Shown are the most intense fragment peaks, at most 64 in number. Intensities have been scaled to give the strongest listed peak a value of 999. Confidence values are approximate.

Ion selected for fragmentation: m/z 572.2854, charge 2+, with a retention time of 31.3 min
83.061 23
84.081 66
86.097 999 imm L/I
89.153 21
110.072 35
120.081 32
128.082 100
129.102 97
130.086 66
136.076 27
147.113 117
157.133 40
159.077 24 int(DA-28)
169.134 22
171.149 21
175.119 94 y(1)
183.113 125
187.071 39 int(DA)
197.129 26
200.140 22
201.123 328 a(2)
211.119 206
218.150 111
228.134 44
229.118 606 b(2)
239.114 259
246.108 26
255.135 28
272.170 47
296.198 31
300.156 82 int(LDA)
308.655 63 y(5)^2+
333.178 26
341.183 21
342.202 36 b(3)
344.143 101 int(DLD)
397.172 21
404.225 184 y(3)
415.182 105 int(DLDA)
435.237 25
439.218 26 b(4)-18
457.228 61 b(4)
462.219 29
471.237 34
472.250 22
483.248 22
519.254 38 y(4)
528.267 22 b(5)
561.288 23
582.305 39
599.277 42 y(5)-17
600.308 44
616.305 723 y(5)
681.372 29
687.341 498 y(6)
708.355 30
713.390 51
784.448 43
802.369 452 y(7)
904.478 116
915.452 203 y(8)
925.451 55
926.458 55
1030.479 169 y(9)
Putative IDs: {"LDLDAPDTQR": "secure, 99%"}
Elemental formula: C47H78N14O19
Theoretical neutral mass: 1142.5568 Da
Mass error: -0.5 ppm
Intensity explained: 68%
Bond coverage: 8 of 9
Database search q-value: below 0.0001
Protein's organism: Paracoccus denitrificans
Neutral mass: 1142.556 Da
Order taken from the database: T8-Q9

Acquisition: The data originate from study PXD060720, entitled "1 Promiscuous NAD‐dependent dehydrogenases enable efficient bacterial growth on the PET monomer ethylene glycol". Sample source (organism): Paracoccus denitrificans SD1. Sample details: material: cells. The protease here was trypsin. Setup: Orbitrap Exploris 480, HCD.